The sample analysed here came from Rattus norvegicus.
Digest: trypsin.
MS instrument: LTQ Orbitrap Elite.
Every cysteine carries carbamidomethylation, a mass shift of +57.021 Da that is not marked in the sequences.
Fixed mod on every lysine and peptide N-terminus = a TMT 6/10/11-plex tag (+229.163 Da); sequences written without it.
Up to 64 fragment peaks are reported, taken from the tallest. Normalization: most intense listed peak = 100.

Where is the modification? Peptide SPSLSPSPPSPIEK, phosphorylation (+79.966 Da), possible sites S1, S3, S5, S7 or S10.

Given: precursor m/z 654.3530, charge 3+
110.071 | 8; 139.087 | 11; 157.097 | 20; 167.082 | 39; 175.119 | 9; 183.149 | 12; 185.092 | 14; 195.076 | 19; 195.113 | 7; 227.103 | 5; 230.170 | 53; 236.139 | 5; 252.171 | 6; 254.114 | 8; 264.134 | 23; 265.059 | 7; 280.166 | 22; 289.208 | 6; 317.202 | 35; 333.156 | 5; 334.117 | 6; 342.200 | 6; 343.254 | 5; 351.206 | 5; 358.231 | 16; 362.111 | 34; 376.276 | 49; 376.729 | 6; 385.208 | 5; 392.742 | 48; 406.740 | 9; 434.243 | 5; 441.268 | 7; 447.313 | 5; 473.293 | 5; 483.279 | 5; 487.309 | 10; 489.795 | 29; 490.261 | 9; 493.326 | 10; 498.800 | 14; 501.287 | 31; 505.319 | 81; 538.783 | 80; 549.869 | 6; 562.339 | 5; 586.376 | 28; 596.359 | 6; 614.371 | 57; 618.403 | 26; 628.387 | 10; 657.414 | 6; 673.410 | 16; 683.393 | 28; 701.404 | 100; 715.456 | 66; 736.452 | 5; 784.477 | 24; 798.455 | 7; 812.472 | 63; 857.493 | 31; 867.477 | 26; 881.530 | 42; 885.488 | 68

When tested against y6²⁺ at 490.261, y7²⁺ at 538.783 and b7 at 885.488, the placement at S10 holds and the placement at S7 does not. There is a fit between y7²⁺ at 538.783, b5 at 701.404 and b7 at 885.488 and S10, and none between y7²⁺ at 538.783, b5 at 701.404 and b7 at 885.488 and S5. The signal assigned to y7²⁺ at 538.783, b5 at 701.404 and b7 at 885.488 is compatible with S10 and not with S3. SPSLSPSPPS[+79.9663]PIEK, with S10 as the site.

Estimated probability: 0.99
Marked peaks: internal-PS-CO at 157.097, internal-PS-H2O at 167.082, internal-PS at 185.092, internal-PP at 195.113, cleaved tag at 230.170, internal-PS[+79.9663] at 265.059, a1 at 289.208, b1 at 317.202, y4²⁺ at 358.231, internal-PPS[+79.9663] at 362.111, y1 at 376.276, internal-PSLS at 385.208, y5-H3PO4²⁺ at 392.742, y6-H3PO4²⁺ at 441.268, a3 at 473.293, b3-H2O at 483.279, y2-H2O at 487.309, y7-H3PO4²⁺ at 489.795, y6²⁺ at 490.261, b3 at 501.287, y2 at 505.319, y7²⁺ at 538.783, a4 at 586.376, b4-H2O at 596.359, b4 at 614.371, y3 at 618.403, a5 at 673.410, b5-H2O at 683.393, b5 at 701.404, y4 at 715.456, y5-H3PO4 at 784.477, b6 at 798.455, a7 at 857.493, b7-H2O at 867.477, y6-H3PO4 at 881.530, b7 at 885.488